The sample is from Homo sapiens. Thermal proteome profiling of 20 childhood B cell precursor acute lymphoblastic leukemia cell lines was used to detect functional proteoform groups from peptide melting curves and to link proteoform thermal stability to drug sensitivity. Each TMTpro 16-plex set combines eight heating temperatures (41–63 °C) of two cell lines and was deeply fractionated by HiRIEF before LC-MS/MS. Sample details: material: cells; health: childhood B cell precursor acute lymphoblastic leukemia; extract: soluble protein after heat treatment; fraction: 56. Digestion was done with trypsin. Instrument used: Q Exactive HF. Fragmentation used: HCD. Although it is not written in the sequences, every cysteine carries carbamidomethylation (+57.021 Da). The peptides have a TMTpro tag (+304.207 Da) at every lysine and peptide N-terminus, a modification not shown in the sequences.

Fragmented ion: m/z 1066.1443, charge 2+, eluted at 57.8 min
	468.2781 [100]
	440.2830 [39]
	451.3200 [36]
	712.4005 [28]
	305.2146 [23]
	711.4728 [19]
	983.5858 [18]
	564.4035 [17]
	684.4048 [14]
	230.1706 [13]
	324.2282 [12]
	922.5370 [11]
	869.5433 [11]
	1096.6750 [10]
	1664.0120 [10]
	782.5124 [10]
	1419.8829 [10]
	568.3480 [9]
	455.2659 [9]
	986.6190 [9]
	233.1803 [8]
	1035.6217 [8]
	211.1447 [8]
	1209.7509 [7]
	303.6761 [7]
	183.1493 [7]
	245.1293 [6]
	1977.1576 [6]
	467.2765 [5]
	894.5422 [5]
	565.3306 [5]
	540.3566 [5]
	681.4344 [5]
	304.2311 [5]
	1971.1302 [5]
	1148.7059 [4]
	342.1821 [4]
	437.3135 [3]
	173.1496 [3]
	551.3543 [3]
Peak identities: {"y1": 451.3200, "y2": 564.4035, "y3": 711.4728, "y4": 782.5124, "y5": 869.5433, "y6": 983.5858, "y7": 1096.6750, "y8": 1209.7509, "y10": 1419.8829, "y12": 1664.0120, "b1": 468.2781, "b2": 565.3306, "b3": 712.4005, "b5": 922.5370, "b6": 1035.6217, "b7": 1148.7059, "a1": 440.2830, "a3": 684.4048, "a5": 894.5422, "PI-CO internal": 183.1493, "PI internal": 211.1447, "PF internal": 245.1293, "PIL internal": 324.2282, "PFP internal": 342.1821, "PILI internal": 437.3135, "PFPI internal": 455.2659, "PILIN internal": 551.3543, "PFPIL internal": 568.3480, "PFPILI internal": 681.4344, "intact tag": 305.2146}
Rank 1: YPFPILINSAFLK (0.99)
Calculated mass: 2130.2738 Da
Precursor error: +0.1 ppm
Cleavages seen: 11 of 12
Precursor neutral mass: 2130.274 Da